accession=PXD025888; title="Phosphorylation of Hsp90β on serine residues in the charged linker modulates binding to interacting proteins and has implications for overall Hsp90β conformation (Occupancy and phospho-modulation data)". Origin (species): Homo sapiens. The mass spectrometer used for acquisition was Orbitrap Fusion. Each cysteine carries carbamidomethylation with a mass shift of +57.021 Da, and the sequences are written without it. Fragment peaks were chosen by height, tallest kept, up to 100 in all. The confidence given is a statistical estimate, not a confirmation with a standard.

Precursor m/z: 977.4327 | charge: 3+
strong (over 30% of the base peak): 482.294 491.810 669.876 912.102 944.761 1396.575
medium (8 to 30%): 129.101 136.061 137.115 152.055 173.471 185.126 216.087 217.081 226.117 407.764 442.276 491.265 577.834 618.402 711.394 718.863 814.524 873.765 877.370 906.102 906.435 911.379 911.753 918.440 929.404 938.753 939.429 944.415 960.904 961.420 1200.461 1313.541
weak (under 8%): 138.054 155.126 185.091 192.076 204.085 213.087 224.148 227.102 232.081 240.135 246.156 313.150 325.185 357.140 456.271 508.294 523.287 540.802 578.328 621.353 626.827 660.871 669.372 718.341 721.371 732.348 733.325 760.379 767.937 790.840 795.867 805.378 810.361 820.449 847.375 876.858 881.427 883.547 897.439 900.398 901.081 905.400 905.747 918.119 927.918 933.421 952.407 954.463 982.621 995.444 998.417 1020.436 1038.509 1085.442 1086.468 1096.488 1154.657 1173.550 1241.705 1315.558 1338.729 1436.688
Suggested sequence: DNEER(+10)EQSSDLT(ph)PSGDVS(ph)PVK(+8)PLSR(+10) - very high
Formula: C94[13C]18H186N24[15N]10O52P2
Calculated mass: 2929.2738 Da
Cleavages seen: 14 of 24
Source protein: Microprocessor complex subunit DGCR8 (DGCR8, Q8WYQ5)
Residues: 360-384
What each peak is:
185.09: int(PS)
185.13: y1
357.14: int(PSGD)
407.76: y7 2+
442.28: y8-H3PO4 2+
482.29: y4
491.27: y8 2+
491.81: y9-H3PO4 2+
540.80: y9 2+
577.83: y11-H3PO4 2+
578.33: y11-H3PO4 2+ iso1
618.40: y5
621.35: y12-H3PO4 2+
626.83: y11 2+
669.88: y13-H3PO4 2+
718.86: y13 2+
760.38: y14-H3PO4 2+
790.84: b14-H3PO4 2+
814.52: y7
876.86: b16-H3PO4 2+
877.37: b16-H3PO4 2+ iso1
883.55: y8-H3PO4
901.08: y23 3+
911.38: b7
944.76: parent-H3PO4 3+
982.62: y9-H3PO4
998.42: b8
1085.44: b9
1154.66: y11-H3PO4
1200.46: b10
1241.71: y12-H3PO4
1313.54: b11
1338.73: y13-H3PO4
1396.58: b12-H3PO4